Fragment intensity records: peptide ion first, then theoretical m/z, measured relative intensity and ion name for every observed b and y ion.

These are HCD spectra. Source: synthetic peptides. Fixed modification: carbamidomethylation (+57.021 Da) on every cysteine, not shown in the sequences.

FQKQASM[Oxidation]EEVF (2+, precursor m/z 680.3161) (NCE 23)
166.0863 / 15 y1
265.1547 / 27 y2
276.1343 / 24 b2
394.1973 / 2 y3
404.2292 / 4 b3
419.1998 / 2 b7^2
483.7211 / 9 b8^2
523.2399 / 2 y4
532.2878 / 5 b4
548.2424 / 100 b9^2
603.3250 / 14 b5
670.2753 / 1 y5
690.3569 / 4 b6
757.3073 / 3 y6
837.3923 / 5 b7
956.4030 / 2 y8
966.4349 / 5 b8
1084.4979 / 11 y9
1095.4775 / 25 b9
1194.5459 / 6 b10

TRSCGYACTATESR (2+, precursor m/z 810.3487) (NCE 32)
175.1190 / 36 y1
258.1561 / 19 b2
262.1510 / 100 y2
492.2412 / 9 y4
563.2784 / 15 y5
664.3260 / 12 y6
725.3035 / 9 b6
759.8248 / 11 y13^2
796.3406 / 19 b7
824.3567 / 23 y7
895.3938 / 26 y8
1058.4572 / 16 y9
1115.4786 / 27 y10
1128.4561 / 18 b10
1275.5093 / 22 y11
1358.5464 / 70 b12
1362.5413 / 61 y12
1445.5784 / 18 b13

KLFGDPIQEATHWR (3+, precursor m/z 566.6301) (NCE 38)
175.1190 / 36 y1
242.1863 / 11 b2
249.6322 / 16 y3^2
281.1552 / 1 b5^2
300.1561 / 7 y4^2
329.6816 / 7 b6^2
335.6746 / 6 y5^2
361.1983 / 42 y2
389.2547 / 7 b3
400.1959 / 2 y6^2
446.2762 / 8 b4
464.2252 / 6 y7^2
498.2572 / 42 y3
520.7672 / 4 y8^2
561.3031 / 100 b5
569.2936 / 28 y9^2
599.3049 / 52 y4
626.8071 / 1 y10^2
655.3178 / 4 y11^2
658.3559 / 25 b6
670.3420 / 72 y5
728.8521 / 2 y12^2
771.4399 / 29 b7
799.3846 / 78 y6
899.4985 / 5 b8
927.4431 / 90 y7
1028.5411 / 1 b9
1040.5272 / 12 y8
1137.5800 / 18 y9
1309.6284 / 4 y11

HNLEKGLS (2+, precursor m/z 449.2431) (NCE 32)
106.0499 / 4 y1
110.0706 / 100 immonium H
219.1339 / 5 y2
252.1091 / 36 b2
340.1797 / 12 b6^2
365.1932 / 13 b3
396.7218 / 16 b7^2
404.2504 / 14 y4
494.2358 / 19 b4
533.2930 / 4 y5
622.3307 / 9 b5
646.3770 / 7 y6
679.3522 / 18 b6
760.4199 / 11 y7
792.4363 / 1 b7

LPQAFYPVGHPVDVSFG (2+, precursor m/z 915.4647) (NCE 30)
211.1441 / 22 b2
223.1077 / 13 y2
310.1397 / 7 y3
339.2027 / 22 b3
410.2398 / 45 b4
555.7902 / 11 b10^2
557.3082 / 30 b5
653.8508 / 6 b12^2
711.3643 / 35 b13^2
720.3563 / 62 y7
760.8984 / 12 b14^2
804.4145 / 8 b15^2
817.4243 / 3 b7
857.4152 / 6 y8
858.9227 / 21 y16^2
914.4366 / 19 y9
973.5142 / 4 b9
1013.5051 / 6 y10
1110.5731 / 100 b10
1273.6212 / 39 y12
1420.6896 / 21 y13
1421.7212 / 16 b13
1491.7267 / 23 y14
1619.7853 / 4 y15

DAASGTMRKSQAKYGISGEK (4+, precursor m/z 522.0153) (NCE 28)
147.1128 / 3 y1
187.0713 / 17 b2
258.1085 / 4 b3
518.2560 / 2 b15^3
580.9736 / 12 y16^3
590.3144 / 1 y6
603.9686 / 2 b18^3
609.9843 / 45 y17^3
633.6633 / 100 y18^3
657.3423 / 5 y19^3
753.3777 / 2 y7

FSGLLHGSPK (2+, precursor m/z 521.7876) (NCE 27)
147.1128 / 6 y1
235.1077 / 44 b2
244.1656 / 34 y2
263.1426 / 3 y5^2
292.1292 / 27 b3
319.6847 / 7 y6^2
331.1976 / 11 y3
376.2267 / 7 y7^2
388.2191 / 35 y4
400.2085 / 1 b8^2
404.7374 / 77 y8^2
448.2534 / 100 y9^2
518.2973 / 6 b5
525.2780 / 58 y5
638.3621 / 48 y6
655.3562 / 11 b6
712.3777 / 4 b7
751.4461 / 8 y7
799.4097 / 13 b8
808.4676 / 57 y8
895.4996 / 36 y9

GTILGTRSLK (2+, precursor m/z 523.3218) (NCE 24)
147.1128 / 22 y1
159.0764 / 6 b2
260.1969 / 3 y2
272.1605 / 35 b3
331.2032 / 2 y6^2
347.2289 / 4 y3
385.2445 / 16 b4
387.7452 / 29 y7^2
393.7271 / 2 b8^2
442.2660 / 2 b5
444.2873 / 57 y8^2
450.2691 / 2 b9^2
494.8111 / 9 y9^2
503.3300 / 5 y4
543.3137 / 1 b6
604.3777 / 11 y5
661.3992 / 100 y6
699.4148 / 3 b7
774.4832 / 51 y7
786.4468 / 5 b8
887.5673 / 6 y8
899.5309 / 23 b9

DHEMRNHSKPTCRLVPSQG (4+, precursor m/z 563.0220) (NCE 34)
204.0979 / 11 y2
253.0931 / 45 b2
291.1299 / 4 y3
335.1423 / 2 b5^2
379.1736 / 3 b9^3
382.1357 / 13 b3
388.1827 / 9 y4
392.1638 / 2 b6^2
460.6932 / 13 b7^2
504.2092 / 17 b8^2
550.5843 / 20 b13^3
568.2567 / 50 b9^2
588.2790 / 27 b14^3
616.7831 / 1 b10^2
621.3018 / 100 b15^3
653.6527 / 10 b16^3
682.6634 / 46 b17^3
783.3203 / 2 b6
881.9149 / 3 b14^2
920.3792 / 4 b7
931.4490 / 6 b15^2
1007.4112 / 2 b8
1135.5061 / 2 b9

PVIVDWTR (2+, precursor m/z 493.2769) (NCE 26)
175.1190 / 2 y1
197.1284 / 52 b2
310.2125 / 15 b3
409.2809 / 3 b4
462.2459 / 10 y3
524.3079 / 3 b5
577.2729 / 19 y4
676.3413 / 41 y5
789.4254 / 100 y6
888.4938 / 19 y7

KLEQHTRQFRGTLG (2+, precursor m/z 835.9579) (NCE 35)
189.1234 / 6 y2
242.1863 / 5 b2
371.2289 / 13 b3
499.2875 / 6 b4
503.2936 / 7 y5
584.8147 / 4 b9^2
586.8178 / 13 y10^2
636.3464 / 17 b5
650.3621 / 9 y6
650.8471 / 100 y11^2
662.8653 / 43 b10^2
691.3760 / 8 b11^2
715.3684 / 13 y12^2
737.3940 / 7 b6
741.8998 / 9 b12^2
771.9104 / 9 y13^2
778.4206 / 19 y7
798.4419 / 19 b13^2
893.4952 / 11 b7
934.5217 / 3 y8
1035.5695 / 4 y9

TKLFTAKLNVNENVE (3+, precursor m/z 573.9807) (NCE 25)
148.0604 / 79 y1
230.1499 / 14 b2
247.1288 / 15 y2
343.2340 / 6 b3
361.1718 / 1 y3
452.2867 / 1 b8^2
490.3024 / 6 b4
509.3082 / 5 b9^2
558.8424 / 12 b10^2
591.3501 / 3 b5
615.8639 / 18 b11^2
662.3872 / 7 b6
680.3852 / 31 b12^2
737.4066 / 100 b13^2
786.9409 / 34 b14^2
790.4822 / 1 b7
1017.6091 / 1 b9
1116.6776 / 3 b10

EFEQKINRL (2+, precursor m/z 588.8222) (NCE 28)
132.1019 / 18 y1
277.1183 / 27 b2
402.2459 / 68 y3
450.7667 / 31 y7^2
515.3300 / 100 y4
523.2749 / 72 b8^2
524.3009 / 50 y8^2
643.4250 / 73 y5
771.4835 / 68 y6
900.5261 / 44 y7